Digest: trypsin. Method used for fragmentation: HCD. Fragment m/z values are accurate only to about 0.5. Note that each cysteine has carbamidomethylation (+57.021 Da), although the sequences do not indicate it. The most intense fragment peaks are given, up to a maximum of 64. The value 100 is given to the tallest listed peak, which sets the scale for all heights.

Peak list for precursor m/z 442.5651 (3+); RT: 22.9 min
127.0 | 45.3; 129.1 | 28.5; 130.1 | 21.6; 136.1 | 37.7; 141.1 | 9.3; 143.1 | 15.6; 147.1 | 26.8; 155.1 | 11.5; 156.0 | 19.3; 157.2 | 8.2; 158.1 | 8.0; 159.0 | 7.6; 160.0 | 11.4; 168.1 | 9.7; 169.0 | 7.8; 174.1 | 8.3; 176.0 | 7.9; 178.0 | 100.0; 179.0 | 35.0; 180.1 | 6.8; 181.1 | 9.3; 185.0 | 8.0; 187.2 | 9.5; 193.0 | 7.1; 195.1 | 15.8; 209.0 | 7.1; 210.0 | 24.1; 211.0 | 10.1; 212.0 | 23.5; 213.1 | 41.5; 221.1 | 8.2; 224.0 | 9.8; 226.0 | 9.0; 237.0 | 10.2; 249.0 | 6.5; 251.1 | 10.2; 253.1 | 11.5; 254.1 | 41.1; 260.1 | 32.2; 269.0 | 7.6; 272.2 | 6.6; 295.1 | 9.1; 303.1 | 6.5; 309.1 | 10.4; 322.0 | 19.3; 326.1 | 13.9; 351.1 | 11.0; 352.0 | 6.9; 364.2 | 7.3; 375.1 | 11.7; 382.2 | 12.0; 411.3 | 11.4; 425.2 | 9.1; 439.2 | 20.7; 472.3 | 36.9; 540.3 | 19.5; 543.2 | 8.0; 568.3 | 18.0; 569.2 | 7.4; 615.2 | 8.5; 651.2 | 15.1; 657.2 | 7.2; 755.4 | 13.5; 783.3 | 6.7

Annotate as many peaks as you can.
mz,ion
147.1,y1
260.1,y2
375.1,y3
472.3,y4
543.2,y5
272.2,y5++
657.2,y6
254.1,b2
382.2,b3
439.2,b4
568.3,b5
783.3,b7
364.2,b3-H2O
129.1,a1
540.3,a5
569.2,b5 13C

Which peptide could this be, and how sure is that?
RPQGETNAPDLK, probability 99%